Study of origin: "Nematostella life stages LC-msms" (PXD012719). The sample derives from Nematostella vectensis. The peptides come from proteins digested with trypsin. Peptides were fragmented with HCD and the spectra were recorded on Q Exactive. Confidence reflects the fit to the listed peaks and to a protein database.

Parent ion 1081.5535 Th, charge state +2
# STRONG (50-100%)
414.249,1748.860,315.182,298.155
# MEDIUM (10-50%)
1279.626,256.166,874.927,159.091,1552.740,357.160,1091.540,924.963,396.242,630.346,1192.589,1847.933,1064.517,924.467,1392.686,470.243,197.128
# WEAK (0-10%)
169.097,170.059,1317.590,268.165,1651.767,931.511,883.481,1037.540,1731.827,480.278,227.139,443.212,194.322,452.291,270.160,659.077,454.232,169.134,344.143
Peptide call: WKVPVC(cam)ISTC(cam)TSLSEPAVK
Conf.: firm
Error: +0.6 ppm | Bond coverage: 10 of 18 | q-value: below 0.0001 | Protein: Aminopeptidase (NEMVEDRAFT_v1g240852, A7RUV9) | Residues: 491-509 | Organism: Nematostella vectensis | Precursor neutral mass: 2161.092 Da
Annotated peaks:
Imm-W	159.091
internal PA	169.097
internal VP-28	169.134
internal VP	197.128
internal PAV	268.165
b2-17	298.155
b2	315.182
internal PVC(cam)	357.160
b3-18	396.242
b3	414.249
internal PVC(cam)I	470.243
y6	630.346
b15^2	874.927
b7	883.481
y17^2	924.467
y17^2 isotope	924.963
y9	931.511
y10	1091.540
y11	1192.589
y12	1279.626
y13	1392.686
y14	1552.740
b15-17	1731.827
b15	1748.860
y17	1847.933